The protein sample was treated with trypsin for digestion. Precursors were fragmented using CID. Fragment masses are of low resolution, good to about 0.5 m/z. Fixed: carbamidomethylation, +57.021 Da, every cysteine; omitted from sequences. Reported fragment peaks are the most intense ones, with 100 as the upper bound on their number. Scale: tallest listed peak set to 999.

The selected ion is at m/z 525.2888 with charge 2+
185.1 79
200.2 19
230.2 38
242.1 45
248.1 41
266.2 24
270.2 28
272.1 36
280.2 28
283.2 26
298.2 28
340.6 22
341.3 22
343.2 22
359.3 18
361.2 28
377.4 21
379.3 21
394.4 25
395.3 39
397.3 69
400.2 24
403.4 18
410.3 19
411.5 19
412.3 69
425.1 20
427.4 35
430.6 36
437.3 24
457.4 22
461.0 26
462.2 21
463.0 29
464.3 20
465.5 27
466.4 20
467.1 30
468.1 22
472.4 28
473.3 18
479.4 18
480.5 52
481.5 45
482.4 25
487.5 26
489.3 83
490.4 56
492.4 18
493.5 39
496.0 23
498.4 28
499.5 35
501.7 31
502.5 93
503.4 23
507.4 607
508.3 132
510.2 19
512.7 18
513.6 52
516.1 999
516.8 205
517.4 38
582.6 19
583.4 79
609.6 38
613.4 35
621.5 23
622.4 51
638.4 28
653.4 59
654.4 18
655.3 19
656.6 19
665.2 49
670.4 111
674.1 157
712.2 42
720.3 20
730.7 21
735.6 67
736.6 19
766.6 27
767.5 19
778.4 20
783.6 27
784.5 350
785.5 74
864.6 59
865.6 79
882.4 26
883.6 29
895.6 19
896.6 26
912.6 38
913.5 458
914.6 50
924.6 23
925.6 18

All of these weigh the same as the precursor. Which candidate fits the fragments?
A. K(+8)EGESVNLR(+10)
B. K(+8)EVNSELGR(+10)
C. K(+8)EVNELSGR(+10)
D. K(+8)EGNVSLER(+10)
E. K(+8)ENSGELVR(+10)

E - K(+8)ENSGELVR(+10). Matches (b and y ions) = 10 for A, 10 for B, 10 for C, 10 for D and 12 for E.

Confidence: firm, 99%
Ions assigned:
mz,ion
185.1,y1
248.1,b2-H2O
397.3,y3
507.4,b5-NH3
508.3,b5-NH3 iso1
516.1,prec-H2O++
583.4,y5
670.4,y6
784.5,y7
785.5,y7 iso1
865.6,b8
913.5,y8
914.6,y8 iso1